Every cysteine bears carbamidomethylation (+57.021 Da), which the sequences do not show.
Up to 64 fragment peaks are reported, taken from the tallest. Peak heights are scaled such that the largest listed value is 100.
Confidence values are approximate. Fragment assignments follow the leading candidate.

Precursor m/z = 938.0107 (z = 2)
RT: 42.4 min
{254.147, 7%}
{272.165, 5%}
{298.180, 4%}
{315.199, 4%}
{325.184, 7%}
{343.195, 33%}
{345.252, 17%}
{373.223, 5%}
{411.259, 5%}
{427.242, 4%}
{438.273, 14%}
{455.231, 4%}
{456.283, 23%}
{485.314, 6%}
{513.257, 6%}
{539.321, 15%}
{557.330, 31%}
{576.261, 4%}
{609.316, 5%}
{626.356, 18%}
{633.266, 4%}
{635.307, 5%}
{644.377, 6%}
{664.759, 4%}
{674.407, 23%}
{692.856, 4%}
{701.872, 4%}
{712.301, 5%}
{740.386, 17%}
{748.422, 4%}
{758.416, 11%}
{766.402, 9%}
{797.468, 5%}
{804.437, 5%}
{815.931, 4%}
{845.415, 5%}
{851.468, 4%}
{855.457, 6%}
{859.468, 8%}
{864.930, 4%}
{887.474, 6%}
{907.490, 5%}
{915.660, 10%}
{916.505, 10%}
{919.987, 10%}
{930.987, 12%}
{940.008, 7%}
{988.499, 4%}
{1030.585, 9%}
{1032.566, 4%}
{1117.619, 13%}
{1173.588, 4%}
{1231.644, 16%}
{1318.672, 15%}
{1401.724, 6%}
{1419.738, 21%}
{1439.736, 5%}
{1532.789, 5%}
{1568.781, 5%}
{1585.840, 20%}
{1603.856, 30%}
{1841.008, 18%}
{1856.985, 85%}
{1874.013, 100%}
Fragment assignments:
345.25 y3
674.41 y6
1030.59 y9
1117.62 y10
1231.64 y11
1318.67 y12
1419.74 y13
1532.79 y14
1603.86 y15
272.17 b3
343.20 b4
456.28 b5
557.33 b6
758.42 b8
1401.72 y13-H2O
1585.84 y15-H2O
254.15 b3-H2O
325.18 b4-H2O
438.27 b5-H2O
539.32 b6-H2O
626.36 b7-H2O
740.39 b8-H2O
Rank 1: GTIALTSNSNELSEIVVK
Assignment confidence: very high
Mods: none; Theoretical neutral mass: 1873.9997 Da; Error: +3.8 ppm; Explained intensity: 46%; Bonds covered: 9 of 17; Organism: Flavobacterium johnsoniae; Precursor neutral mass: 1874.007 Da; Specificity: one end was not made by the enzyme

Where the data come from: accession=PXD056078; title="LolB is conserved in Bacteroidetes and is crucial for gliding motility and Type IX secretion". Organism(s): Flavobacterium johnsoniae. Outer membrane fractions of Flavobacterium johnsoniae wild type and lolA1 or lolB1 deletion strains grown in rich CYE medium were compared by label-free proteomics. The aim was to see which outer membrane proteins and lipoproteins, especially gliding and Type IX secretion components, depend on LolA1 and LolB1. Digestion protease: trypsin. Mass spectrometer: timsTOF Pro.